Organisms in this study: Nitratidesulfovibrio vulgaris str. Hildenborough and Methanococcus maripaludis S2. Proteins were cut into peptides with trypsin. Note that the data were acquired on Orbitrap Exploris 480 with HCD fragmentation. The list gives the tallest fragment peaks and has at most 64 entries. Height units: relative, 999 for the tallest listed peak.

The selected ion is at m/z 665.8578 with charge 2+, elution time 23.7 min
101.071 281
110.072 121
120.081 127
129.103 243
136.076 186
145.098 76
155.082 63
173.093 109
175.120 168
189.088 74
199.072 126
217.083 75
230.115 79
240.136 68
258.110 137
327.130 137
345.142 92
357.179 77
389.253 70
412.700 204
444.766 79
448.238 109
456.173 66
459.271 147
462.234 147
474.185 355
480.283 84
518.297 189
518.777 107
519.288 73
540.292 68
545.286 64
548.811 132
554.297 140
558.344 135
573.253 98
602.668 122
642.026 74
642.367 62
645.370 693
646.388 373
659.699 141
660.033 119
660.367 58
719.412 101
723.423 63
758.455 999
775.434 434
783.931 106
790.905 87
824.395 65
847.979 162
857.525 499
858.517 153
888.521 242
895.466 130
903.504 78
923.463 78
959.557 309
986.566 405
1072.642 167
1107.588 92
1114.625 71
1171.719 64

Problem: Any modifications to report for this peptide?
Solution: No.

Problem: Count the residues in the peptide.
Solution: It contains 12 residues.

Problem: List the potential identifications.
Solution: DTQEVLSVNVAR
P(correct): 0.99

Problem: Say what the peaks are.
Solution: immonium Q 101.071; y1 175.120; a2 189.088; b2-H2O 199.072; b2 217.083; TQ internal 230.115; QE internal 258.110; b3-H2O 327.130; b3 345.142; QEV internal 357.179; b4-H2O 456.173; y4 459.271; b4 474.185; y10-H2O^2 548.811; y5 558.344; b5 573.253; y6 645.370; y7 758.455; y8 857.525; y9 986.566; y10 1114.625
Probable co-eluting peptide: ATQKEHEVLAIEKELTR, charge 3, m/z 665.70; its peaks: b2 173.093; y3 389.253; y4 518.297; y5 646.388; y6 775.434; b7 824.395; y7 888.521; b8 923.463; y8 959.557; y9 1072.642; b10 1107.588